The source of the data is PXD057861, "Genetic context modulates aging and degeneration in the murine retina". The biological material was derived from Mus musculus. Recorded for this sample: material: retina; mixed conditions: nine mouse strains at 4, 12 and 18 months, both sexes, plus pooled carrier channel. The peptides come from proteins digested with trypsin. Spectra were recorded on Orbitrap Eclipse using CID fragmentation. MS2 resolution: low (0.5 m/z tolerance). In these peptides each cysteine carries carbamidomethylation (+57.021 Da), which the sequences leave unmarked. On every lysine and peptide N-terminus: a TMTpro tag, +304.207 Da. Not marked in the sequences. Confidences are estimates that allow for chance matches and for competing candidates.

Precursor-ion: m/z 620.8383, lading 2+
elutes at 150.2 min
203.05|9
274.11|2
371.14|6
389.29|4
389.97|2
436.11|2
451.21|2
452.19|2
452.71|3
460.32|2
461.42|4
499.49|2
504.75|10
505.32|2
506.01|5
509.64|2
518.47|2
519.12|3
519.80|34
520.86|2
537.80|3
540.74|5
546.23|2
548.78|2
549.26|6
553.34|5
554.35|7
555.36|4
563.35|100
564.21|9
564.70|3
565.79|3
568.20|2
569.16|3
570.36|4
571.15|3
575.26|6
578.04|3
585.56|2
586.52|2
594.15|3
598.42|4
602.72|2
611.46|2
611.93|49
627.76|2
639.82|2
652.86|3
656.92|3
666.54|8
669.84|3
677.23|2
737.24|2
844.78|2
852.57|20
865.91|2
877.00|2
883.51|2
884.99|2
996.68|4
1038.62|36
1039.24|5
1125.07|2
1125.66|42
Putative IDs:
1) FTLWWSP - confident
Molecular formula: C57[13C]7H86N10[15N]2O13 | Theoretical neutral mass: 1239.6613 Da | Matched intensity: 40% | Bond coverage: 6 of 6 | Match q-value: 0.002 | Protein match: Pre-mRNA-processing-splicing factor 8 (Prpf8, Q99PV0) | Taxon: Mus musculus | Cleavage: one end was not made by the enzyme | Order taken from the database: none
Peak identities: 203.05 -> y2, 371.14 -> y3-H2O, 389.29 -> y3, 452.19 -> b1, 553.34 -> b2, 575.26 -> y4, 611.93 -> prec-H2O++, 666.54 -> b3, 852.57 -> b4, 1038.62 -> b5, 1125.66 -> b6